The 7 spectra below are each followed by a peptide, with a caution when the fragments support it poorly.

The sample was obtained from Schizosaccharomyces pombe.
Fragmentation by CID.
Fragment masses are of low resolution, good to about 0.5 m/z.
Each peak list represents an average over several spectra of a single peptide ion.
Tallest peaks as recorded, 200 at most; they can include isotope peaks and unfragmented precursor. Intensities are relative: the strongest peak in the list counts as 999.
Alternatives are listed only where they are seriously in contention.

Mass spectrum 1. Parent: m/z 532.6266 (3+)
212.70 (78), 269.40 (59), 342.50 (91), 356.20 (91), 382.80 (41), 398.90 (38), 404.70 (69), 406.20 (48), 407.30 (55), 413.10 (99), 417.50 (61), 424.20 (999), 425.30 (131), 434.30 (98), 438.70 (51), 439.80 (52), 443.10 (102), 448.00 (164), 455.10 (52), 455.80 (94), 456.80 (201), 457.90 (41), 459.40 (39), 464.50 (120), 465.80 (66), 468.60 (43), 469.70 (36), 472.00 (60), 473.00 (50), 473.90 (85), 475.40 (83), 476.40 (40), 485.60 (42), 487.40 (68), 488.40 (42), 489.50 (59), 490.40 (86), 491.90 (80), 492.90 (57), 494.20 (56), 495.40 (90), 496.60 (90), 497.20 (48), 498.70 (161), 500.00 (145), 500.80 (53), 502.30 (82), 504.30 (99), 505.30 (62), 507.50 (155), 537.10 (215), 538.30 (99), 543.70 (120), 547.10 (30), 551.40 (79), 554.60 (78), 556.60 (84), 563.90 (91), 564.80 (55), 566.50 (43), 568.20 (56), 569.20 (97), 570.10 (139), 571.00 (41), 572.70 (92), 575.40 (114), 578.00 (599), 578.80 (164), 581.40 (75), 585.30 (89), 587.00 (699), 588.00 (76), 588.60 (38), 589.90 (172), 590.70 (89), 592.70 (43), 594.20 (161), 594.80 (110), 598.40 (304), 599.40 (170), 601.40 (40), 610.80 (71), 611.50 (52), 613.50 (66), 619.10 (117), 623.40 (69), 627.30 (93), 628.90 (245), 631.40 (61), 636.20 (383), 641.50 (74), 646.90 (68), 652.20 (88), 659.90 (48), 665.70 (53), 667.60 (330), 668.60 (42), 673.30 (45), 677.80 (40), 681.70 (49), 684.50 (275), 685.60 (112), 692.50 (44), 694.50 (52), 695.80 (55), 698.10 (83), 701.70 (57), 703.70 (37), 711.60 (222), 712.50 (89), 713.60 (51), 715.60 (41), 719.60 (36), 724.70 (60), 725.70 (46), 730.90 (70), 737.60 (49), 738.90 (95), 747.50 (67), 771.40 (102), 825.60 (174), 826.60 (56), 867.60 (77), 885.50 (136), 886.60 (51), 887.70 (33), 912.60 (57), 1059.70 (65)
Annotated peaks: [(424.20, "y4"), (684.50, "y6"), (771.40, "y7"), (885.50, "y8"), (500.00, "y9^2"), (556.60, "y10^2"), (598.40, "b5"), (711.60, "b6"), (825.60, "b7"), (912.60, "b8"), (456.80, "b8^2"), (1059.70, "b9"), (587.00, "b10^2"), (448.00, "b8-H2O^2"), (578.00, "b10-H2O^2"), (425.30, "y4 isotope"), (685.60, "y6 isotope"), (712.50, "b6 isotope"), (826.60, "b7 isotope"), (886.60, "y8 isotope")]
Interpretation: TRLNILNSFLPGNH
P(correct): 99%
Competing matches: -
Elemental formula: C71H114N22O20 | Species: Schizosaccharomyces pombe

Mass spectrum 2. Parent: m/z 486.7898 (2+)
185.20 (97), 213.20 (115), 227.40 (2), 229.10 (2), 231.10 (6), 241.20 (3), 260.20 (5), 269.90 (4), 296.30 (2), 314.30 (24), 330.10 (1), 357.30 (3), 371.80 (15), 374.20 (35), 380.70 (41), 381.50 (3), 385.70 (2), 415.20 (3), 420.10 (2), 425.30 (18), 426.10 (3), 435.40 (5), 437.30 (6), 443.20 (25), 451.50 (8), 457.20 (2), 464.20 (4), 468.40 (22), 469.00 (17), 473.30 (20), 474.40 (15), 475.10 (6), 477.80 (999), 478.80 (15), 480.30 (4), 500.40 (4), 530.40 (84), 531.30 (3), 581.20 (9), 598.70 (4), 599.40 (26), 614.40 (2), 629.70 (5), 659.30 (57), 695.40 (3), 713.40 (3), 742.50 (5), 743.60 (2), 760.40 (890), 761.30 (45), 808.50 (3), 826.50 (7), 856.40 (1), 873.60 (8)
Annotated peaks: [(374.20, "y3"), (530.40, "y5"), (659.30, "y6"), (760.40, "y7"), (380.70, "y7^2"), (213.20, "b2"), (314.30, "b3"), (443.20, "b4"), (599.40, "b6"), (185.20, "a2"), (477.80, "precursor-H2O^2"), (531.30, "y5 isotope"), (761.30, "y7 isotope")]
Interpretation: VITEGVNLK
P(correct): 99%
Competing matches: -
Elemental formula: C43H77N11O14 | Species: Schizosaccharomyces pombe

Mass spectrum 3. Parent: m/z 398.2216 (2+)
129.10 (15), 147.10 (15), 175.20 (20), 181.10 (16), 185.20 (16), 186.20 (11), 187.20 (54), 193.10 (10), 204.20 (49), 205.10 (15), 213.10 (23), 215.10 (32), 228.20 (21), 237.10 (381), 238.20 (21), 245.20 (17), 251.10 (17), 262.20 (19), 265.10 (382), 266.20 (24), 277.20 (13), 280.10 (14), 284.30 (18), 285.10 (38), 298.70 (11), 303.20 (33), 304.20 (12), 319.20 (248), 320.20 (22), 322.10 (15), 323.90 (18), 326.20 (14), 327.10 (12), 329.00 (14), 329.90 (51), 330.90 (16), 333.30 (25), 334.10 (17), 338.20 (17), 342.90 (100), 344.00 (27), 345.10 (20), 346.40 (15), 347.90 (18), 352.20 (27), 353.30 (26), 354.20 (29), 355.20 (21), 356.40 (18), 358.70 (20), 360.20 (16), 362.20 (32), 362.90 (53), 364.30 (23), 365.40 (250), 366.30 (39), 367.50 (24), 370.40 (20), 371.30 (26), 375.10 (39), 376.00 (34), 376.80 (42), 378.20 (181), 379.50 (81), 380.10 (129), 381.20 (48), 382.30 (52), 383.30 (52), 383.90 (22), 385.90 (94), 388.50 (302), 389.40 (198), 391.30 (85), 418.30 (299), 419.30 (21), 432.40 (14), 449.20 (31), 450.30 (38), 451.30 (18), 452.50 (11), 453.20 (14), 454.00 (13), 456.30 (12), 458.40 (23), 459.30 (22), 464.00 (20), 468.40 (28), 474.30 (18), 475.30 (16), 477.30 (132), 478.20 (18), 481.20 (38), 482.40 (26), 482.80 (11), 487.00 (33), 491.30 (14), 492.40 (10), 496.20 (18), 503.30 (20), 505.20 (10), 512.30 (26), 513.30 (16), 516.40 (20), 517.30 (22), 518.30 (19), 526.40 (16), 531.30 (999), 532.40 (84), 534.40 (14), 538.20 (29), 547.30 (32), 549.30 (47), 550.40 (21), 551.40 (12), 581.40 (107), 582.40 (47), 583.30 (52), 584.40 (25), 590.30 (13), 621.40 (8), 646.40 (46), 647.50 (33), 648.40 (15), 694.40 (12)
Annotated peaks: [(175.20, "y1"), (319.20, "y3"), (418.30, "y4"), (531.30, "y5"), (265.10, "b2"), (378.20, "b3"), (477.30, "b4"), (237.10, "a2"), (419.30, "y4 isotope"), (478.20, "b4 isotope"), (532.40, "y5 isotope")]
Interpretation: TYLVGSR
P(correct): 99%
Competing matches: -
Elemental formula: C35H58N10O11 | Species: Schizosaccharomyces pombe

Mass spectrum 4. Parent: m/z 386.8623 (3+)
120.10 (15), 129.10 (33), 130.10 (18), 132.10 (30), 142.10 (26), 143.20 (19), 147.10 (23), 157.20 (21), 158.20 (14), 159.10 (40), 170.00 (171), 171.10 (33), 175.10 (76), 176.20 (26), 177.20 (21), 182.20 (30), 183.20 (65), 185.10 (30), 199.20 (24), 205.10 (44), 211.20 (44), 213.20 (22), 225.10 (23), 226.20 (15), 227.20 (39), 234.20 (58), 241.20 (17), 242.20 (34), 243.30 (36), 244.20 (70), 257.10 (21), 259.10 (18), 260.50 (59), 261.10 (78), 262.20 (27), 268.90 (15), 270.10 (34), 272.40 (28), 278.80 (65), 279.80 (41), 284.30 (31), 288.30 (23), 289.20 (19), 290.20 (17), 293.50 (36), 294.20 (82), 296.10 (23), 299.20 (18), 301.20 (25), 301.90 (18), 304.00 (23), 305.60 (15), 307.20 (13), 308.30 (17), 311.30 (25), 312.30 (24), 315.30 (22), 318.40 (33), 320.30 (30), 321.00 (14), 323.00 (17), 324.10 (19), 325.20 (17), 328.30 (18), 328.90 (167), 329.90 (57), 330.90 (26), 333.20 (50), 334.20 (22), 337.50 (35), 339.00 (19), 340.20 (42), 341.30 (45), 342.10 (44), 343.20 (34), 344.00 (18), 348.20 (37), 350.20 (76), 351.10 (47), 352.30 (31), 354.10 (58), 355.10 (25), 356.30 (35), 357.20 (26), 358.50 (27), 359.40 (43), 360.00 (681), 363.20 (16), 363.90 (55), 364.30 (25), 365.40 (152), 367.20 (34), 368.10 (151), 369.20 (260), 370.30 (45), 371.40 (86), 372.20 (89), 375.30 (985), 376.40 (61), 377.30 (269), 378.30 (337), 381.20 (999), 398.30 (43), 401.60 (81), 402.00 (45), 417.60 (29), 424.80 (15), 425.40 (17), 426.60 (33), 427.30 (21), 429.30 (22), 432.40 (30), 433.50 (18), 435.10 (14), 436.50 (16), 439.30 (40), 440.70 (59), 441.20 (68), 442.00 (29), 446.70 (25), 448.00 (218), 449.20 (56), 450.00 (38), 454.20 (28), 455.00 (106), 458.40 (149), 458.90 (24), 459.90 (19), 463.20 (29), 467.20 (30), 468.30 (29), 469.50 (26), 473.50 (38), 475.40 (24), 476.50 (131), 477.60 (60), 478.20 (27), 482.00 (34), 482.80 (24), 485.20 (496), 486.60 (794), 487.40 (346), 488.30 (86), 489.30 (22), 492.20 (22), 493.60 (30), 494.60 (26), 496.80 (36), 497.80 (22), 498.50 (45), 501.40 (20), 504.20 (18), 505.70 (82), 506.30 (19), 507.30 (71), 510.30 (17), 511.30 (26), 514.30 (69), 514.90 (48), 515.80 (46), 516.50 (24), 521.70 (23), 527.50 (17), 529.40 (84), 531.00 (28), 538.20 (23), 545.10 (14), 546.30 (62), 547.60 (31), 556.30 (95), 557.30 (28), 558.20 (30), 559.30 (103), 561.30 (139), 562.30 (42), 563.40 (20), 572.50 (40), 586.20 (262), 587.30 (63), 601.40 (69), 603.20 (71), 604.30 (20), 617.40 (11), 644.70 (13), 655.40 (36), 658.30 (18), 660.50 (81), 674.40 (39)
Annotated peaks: [(485.20, "y4"), (556.30, "y5"), (401.60, "y7^2"), (458.40, "y8^2"), (486.60, "y9^2"), (372.20, "b7-H2O^2"), (557.30, "y5 isotope")]
Interpretation: WGIM(+15.99)VASHNK
P(correct): 99%
Competing matches: -
Elemental formula: C51H79N15O14S | Species: Schizosaccharomyces pombe

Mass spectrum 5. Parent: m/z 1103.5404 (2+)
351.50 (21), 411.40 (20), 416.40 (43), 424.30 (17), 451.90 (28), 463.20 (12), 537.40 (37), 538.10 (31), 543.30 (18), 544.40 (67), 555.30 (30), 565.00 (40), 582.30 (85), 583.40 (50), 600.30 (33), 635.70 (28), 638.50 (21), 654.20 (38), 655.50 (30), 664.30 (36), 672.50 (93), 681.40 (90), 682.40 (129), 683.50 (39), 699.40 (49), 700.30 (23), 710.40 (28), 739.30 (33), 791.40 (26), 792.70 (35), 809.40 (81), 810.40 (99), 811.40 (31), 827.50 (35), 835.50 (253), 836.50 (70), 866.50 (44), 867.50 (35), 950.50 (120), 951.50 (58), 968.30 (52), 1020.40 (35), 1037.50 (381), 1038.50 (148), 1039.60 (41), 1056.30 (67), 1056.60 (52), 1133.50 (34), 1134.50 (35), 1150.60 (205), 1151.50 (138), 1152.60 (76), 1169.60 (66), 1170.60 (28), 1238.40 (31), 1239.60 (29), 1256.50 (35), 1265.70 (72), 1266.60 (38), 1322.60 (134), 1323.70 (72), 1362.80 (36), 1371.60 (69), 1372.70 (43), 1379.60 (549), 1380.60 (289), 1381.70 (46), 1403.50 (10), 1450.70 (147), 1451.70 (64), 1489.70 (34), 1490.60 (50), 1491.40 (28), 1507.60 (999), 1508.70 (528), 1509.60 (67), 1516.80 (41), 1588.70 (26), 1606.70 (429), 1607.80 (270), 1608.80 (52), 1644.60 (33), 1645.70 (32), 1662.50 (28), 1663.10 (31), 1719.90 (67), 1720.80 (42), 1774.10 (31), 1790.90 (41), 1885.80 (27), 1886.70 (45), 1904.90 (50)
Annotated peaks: [(416.40, "y3"), (544.40, "y4"), (672.50, "y5"), (835.50, "y6"), (950.50, "y7"), (1037.50, "y8"), (1150.60, "y9"), (1265.70, "y10"), (1322.60, "y11"), (1379.60, "y12"), (1450.70, "y13"), (1507.60, "y14"), (1606.70, "y15"), (1719.90, "y16"), (600.30, "b6"), (699.40, "b7"), (827.50, "b9"), (1056.60, "b12"), (1169.60, "b13"), (1256.50, "b14"), (1371.60, "b15"), (1790.90, "b18"), (1020.40, "y8-NH3"), (1133.50, "y9-NH3"), (1489.70, "y14-H2O"), (1490.60, "y14-NH3"), (1588.70, "y15-H2O"), (582.30, "b6-H2O"), (681.40, "b7-H2O"), (682.40, "b7-NH3"), (739.30, "b8-NH3"), (809.40, "b9-H2O"), (810.40, "b9-NH3"), (866.50, "b10-H2O"), (1516.80, "b16-H2O"), (1885.80, "b19-H2O"), (683.50, "b7-NH3 isotope"), (700.30, "b7 isotope"), (811.40, "b9-NH3 isotope"), (836.50, "y6 isotope"), (951.50, "y7 isotope"), (1151.50, "y9 isotope"), (1170.60, "b13 isotope"), (1266.60, "y10 isotope"), (1323.70, "y11 isotope"), (1372.70, "b15 isotope"), (1380.60, "y12 isotope"), (1451.70, "y13 isotope"), (1491.40, "y14-NH3 isotope"), (1508.70, "y14 isotope"), (1607.80, "y15 isotope"), (1720.80, "y16 isotope")]
Interpretation: VGDNTIVGAGGDISDYQQIQR
P(correct): 99%
Competing matches: -
Elemental formula: C92H148N28O35 | Species: Schizosaccharomyces pombe

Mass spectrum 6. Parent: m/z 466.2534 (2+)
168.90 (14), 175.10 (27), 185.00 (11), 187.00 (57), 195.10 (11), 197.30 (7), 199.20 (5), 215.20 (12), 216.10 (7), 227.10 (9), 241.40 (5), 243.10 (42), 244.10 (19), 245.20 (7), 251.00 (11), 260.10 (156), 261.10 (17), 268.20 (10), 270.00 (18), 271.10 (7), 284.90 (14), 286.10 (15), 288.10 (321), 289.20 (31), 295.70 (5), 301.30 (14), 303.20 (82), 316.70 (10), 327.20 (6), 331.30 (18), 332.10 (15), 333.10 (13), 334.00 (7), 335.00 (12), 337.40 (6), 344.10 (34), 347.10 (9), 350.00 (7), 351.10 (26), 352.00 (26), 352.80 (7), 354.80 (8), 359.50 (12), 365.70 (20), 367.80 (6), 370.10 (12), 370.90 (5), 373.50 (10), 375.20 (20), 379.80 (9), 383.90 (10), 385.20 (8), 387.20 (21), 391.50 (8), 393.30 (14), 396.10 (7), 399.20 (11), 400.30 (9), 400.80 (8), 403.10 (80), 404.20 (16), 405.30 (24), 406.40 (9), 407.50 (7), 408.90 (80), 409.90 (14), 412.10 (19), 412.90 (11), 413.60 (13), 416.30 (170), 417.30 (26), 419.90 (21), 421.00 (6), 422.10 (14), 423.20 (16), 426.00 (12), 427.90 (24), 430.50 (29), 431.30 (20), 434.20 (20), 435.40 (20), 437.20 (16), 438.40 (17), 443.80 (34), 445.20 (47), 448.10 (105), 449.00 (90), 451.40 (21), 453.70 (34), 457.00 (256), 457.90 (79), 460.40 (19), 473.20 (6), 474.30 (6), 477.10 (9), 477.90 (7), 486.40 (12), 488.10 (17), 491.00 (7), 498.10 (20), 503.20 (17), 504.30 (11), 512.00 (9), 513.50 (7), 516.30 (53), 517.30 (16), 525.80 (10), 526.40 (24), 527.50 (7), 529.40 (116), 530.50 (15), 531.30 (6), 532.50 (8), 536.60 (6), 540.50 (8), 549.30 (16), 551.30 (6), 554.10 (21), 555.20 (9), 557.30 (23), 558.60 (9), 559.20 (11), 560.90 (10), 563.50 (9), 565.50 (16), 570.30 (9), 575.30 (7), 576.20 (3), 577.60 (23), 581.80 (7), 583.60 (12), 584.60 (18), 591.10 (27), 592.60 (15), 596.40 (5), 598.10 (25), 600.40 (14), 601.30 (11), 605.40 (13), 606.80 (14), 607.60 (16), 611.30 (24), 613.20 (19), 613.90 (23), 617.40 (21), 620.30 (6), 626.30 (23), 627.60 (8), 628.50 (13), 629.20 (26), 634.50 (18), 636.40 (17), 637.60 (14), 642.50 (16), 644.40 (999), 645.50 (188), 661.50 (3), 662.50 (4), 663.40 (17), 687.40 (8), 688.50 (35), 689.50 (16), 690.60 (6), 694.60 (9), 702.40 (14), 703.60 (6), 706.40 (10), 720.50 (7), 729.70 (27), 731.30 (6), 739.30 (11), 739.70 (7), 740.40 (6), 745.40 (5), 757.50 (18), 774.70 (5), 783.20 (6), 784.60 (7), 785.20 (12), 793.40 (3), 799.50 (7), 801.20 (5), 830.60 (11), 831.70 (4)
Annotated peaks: [(175.10, "y1"), (303.20, "y2"), (416.30, "y3"), (529.40, "y4"), (644.40, "y5"), (288.10, "b2"), (403.10, "b3"), (516.30, "b4"), (626.30, "y5-H2O"), (611.30, "b5-H2O"), (260.10, "a2"), (375.20, "a3"), (457.00, "precursor-H2O^2"), (404.20, "b3 isotope"), (417.30, "y3 isotope"), (517.30, "b4 isotope"), (530.50, "y4 isotope"), (645.50, "y5 isotope")]
Interpretation: TWDLIQR
P(correct): 98%
Competing matches: -
Elemental formula: C42H66N12O12 | Species: Schizosaccharomyces pombe

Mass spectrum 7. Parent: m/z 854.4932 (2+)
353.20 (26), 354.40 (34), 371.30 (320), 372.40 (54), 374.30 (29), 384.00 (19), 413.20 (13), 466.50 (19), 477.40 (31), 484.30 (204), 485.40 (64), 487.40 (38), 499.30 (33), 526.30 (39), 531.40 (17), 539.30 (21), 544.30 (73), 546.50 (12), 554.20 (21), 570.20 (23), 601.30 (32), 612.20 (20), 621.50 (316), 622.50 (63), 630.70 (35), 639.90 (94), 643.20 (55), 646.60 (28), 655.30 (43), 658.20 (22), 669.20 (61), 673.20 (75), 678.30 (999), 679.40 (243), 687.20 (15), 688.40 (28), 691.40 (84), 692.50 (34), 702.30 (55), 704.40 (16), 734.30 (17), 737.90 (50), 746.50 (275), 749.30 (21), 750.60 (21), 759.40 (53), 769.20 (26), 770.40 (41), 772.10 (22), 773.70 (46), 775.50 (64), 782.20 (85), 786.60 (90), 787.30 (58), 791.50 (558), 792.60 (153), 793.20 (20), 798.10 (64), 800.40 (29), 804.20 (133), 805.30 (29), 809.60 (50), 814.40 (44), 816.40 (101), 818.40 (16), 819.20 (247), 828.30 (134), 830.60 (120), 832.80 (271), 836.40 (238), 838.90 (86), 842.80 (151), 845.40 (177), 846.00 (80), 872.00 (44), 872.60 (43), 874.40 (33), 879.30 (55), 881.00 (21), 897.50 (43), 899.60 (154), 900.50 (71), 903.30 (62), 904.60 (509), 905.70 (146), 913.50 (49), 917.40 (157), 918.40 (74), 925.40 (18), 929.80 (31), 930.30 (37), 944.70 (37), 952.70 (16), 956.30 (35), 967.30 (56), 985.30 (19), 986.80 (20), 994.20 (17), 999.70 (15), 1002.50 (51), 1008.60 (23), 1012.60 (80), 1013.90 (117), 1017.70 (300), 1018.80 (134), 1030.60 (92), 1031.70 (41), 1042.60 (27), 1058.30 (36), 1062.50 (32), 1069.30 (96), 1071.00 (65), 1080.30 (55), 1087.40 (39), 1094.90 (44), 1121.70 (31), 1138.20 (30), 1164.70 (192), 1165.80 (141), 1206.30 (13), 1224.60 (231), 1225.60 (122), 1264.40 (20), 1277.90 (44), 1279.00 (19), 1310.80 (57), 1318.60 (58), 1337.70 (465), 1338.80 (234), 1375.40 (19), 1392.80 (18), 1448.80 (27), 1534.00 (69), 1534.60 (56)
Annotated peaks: [(371.30, "y3"), (484.30, "y4"), (621.50, "y5"), (678.30, "y6"), (791.50, "y7"), (904.60, "y8"), (1017.70, "y9"), (1164.70, "y10"), (639.90, "y11^2"), (746.50, "y13^2"), (544.30, "b5"), (691.40, "b6"), (917.40, "b8"), (1030.60, "b9"), (1224.60, "b11"), (1337.70, "b12"), (353.20, "y3-H2O"), (526.30, "b5-H2O"), (673.20, "b6-H2O"), (1012.60, "b9-H2O"), (804.20, "y14^2 or b7"), (845.40, "precursor-H2O^2"), (372.40, "y3 isotope"), (485.40, "y4 isotope"), (622.50, "y5 isotope"), (679.40, "y6 isotope"), (692.50, "b6 isotope"), (792.60, "y7 isotope"), (905.70, "y8 isotope"), (918.40, "b8 isotope"), (1018.80, "y9 isotope"), (1031.70, "b9 isotope"), (1165.80, "y10 isotope"), (1225.60, "b11 isotope"), (1338.80, "b12 isotope")]
Interpretation: TDVDLFLLIGHIPVR
P(correct): 80%
Competing matches: TDVDLFLLLGHIPVR (prob. 15%)